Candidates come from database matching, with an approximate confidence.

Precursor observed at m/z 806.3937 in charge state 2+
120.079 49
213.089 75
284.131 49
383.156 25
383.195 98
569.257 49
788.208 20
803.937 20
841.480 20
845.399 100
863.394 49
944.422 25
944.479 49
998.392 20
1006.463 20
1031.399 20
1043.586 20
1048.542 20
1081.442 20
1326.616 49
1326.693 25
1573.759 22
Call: DGLPDAVVWNPWDK
Certainty: 0.90
Next best: none in contention
Mods: none
Elemental formula: C75H106N18O22
Monoisotopic mass: 1610.7729 Da
Precursor error: -0.0 ppm
Cleavages seen: 4 of 13
Measured neutral mass: 1610.773 Da
Labelled peaks: y6 at 845.399 | y7 at 944.479 | b4 at 383.195 | b6 at 569.257

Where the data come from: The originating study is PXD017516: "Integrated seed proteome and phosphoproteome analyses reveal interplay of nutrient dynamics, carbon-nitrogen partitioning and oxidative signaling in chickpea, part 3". Sample from Cicer arietinum. Recorded for this sample: material: seed; extract: TiO2 phosphopeptide enrichment. The digest was prepared with trypsin. MS instrument: TripleTOF 6600.